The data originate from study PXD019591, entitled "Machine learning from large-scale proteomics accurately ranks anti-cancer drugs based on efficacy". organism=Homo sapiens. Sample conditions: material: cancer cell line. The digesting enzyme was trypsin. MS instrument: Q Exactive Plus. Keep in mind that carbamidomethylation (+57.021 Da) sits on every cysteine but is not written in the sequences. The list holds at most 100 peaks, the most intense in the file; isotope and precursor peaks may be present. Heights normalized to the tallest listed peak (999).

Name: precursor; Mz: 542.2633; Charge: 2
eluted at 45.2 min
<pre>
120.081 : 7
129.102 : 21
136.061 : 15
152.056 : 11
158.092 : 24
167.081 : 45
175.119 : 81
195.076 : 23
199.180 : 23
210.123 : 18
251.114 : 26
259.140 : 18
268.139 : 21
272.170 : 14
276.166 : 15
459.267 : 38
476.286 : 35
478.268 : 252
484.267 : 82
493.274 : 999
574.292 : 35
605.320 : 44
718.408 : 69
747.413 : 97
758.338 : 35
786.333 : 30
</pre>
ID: [Acetyl]-S[Phospho]RIESLTR
Probability correct: 99%
Also possible: none close
Mods: acetylation on the N-terminus and phosphorylation on S1; Calculated mass: 1082.5121 Da; Precursor error: -0.1 ppm; Bonds covered: 5 of 7; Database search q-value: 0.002; Neutral mass: 1082.512 Da; Order taken from the database: S1-R2, S5-L6
Annotation: 158.092 y1-NH3+, 175.119 y1+, 259.140 y2-NH3+, 268.139 b2-H3PO4+, 276.166 y2+, 476.286 y4+, 493.274 precursor-H3PO4++, 605.320 y5+, 718.408 y6+